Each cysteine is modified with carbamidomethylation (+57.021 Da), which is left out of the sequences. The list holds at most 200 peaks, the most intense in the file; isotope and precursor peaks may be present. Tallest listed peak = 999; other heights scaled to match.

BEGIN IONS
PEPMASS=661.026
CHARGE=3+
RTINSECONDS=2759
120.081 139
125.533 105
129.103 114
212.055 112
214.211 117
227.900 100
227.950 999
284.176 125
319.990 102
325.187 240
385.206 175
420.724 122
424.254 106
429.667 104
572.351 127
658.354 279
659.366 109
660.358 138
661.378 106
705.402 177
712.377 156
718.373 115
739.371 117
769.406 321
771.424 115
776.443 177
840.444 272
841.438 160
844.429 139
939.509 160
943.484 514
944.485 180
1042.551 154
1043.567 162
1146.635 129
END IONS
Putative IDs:
1) VPNIYAIGDVVAGPM[Oxidation]LAHK (90%)
Mods: oxidation on M15; Calculated monoisotopic mass: 1980.0503 Da; Bonds covered: 8 of 18; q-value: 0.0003; Precursor neutral mass: 1980.056 Da
Fragment matches:
284.18	y2
712.38	y6
769.41	y7
385.21	y7++
840.44	y8
420.72	y8++
939.51	y9
424.25	b4
658.35	b6
943.48	b9
1042.55	b10
129.10	y1-H2O
705.40	y7-CH4SO
776.44	y8-CH4SO
1146.64	y12-CH4SO
325.19	internal PNI
944.49	b9 isotope

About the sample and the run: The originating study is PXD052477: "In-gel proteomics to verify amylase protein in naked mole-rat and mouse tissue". The study's record names Mus musculus and Heterocephalus glaber. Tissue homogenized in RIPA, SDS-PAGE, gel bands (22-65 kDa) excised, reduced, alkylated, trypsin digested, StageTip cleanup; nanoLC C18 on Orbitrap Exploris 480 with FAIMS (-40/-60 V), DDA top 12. Conditions of this sample: extract: in-gel tryptic digest. Digestion protease: trypsin. The instrument was Orbitrap Exploris 480, and the fragmentation method was HCD.